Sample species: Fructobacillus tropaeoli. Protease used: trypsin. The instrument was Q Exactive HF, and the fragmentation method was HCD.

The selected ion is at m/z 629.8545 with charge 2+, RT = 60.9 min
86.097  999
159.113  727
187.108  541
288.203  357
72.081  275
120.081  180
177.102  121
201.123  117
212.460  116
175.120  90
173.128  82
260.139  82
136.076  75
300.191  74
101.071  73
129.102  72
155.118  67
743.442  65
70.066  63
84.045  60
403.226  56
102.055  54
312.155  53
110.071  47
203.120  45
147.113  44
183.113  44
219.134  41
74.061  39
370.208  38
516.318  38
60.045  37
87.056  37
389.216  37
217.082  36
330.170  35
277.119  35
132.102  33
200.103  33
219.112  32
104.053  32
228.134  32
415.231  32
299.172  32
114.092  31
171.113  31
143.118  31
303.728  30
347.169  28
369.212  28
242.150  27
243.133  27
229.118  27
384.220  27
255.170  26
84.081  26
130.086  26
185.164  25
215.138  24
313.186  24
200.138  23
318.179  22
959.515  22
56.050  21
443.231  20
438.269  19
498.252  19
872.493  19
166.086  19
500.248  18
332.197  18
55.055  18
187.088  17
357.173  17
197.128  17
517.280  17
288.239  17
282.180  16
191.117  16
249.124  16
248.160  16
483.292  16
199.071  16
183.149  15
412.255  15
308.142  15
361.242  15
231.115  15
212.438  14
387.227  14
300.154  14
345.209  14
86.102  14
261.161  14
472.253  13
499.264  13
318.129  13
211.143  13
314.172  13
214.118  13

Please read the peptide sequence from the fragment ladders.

The precursor appears at m/z 629.8545 with charge 2+; its neutral mass is 1257.694 Da.

y series from the C-terminal end, starting value H2O + H+ (19.018):
y1 175.120: +156.102 = R
y2 288.203: +113.083 = L/I
y3 403.226: +115.023 = D
y4 516.318: +113.092 = L/I
y6 743.442: +227.124 = a gap (could be A + R, or L/I + N, or Q + V, in either order)
y7 872.493: +129.051 = E
y8 959.515: +87.022 = S
Taking the last y ion from MH+ leaves 299.19 = an unread stretch

The b ions, taken from the N-terminus, build up from a proton (1.007):
b2 187.108: +186.101 = a gap (could be S + V, in either order)
b3 300.191: +113.083 = L/I
b4 387.227: +87.036 = S

Putting the steps together: [gap 186.101]LSE[gap 227.124]LDLR. This is not a full sequence. Mass does not tell L from I, so L stands for either.

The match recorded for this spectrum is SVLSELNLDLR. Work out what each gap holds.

- SV: calculated 186.100, observed 186.101
- LN: calculated 227.127, observed 227.124
Whole peptide: calculated 1257.693 Da, measured 1257.694.

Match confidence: confident, 99%
Fragment matches:
175.120	y1
288.203	y2
403.226	y3
516.318	y4
743.442	y6
872.493	y7
959.515	y8
187.108	b2
300.191	b3
387.227	b4
282.180	b3-H2O
369.212	b4-H2O
498.252	b5-H2O
60.045	a1
159.113	a2
173.128	internal-LS-CO
183.113	internal-LS-H2O
199.071	internal-SE-H2O
200.138	internal-LN-CO
201.123	internal-LS
215.138	internal-EL-CO
217.082	internal-SE
228.134	internal-LN
229.118	internal-LD
243.133	internal-EL
72.081	immonium V
84.045	immonium E-H2O
86.097	immonium L/I
87.056	immonium N
102.055	immonium E